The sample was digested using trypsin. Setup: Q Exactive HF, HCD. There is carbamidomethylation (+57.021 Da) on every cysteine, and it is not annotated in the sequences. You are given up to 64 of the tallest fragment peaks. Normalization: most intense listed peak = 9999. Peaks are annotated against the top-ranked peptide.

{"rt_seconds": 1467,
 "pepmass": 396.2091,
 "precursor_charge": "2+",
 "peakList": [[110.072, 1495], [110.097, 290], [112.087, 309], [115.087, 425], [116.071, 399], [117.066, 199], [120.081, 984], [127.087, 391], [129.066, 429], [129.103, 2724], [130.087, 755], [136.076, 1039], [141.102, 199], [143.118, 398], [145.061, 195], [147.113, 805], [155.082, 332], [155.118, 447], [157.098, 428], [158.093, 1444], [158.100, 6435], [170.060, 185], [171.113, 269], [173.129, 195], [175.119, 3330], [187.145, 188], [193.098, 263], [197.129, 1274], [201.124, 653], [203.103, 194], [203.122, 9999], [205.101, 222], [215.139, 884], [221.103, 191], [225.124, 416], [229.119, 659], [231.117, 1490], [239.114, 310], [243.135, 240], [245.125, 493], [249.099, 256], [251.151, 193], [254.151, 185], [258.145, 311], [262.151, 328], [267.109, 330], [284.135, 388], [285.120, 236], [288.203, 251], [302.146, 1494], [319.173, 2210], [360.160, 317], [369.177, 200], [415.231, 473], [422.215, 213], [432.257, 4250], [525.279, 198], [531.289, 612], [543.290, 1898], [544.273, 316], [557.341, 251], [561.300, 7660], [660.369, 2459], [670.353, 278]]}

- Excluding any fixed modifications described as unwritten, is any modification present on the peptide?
  Modifications to report: none.

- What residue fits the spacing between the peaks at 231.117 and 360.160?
  Between the peaks lies a gap of 129.043, matching glutamate (E), for which the residue mass is 129.043.

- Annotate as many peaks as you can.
  y1 175.12
y2 262.15
y3 319.17
y4 432.26
y5 561.30
y6 660.37
b2 231.12
b3 360.16
y1-NH3 158.09
y2-NH3 245.13
y3-NH3 302.15
y4-NH3 415.23
y5-H2O 543.29
y5-NH3 544.27
a2 203.12
GS-CO internal 117.07
IG-CO internal 143.12
GS internal 145.06
IG internal 171.11
VE-CO internal 201.12
EI-CO internal 215.14
EI-H2O internal 225.12
VE internal 229.12
EI internal 243.14
IGS internal 258.15
Imm-R-NH3 112.09

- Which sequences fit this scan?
  1) MVEIGSR (prob. 0.99)

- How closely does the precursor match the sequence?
  The calculated m/z equals 396.2076; accordingly, the error equals +3.7 ppm.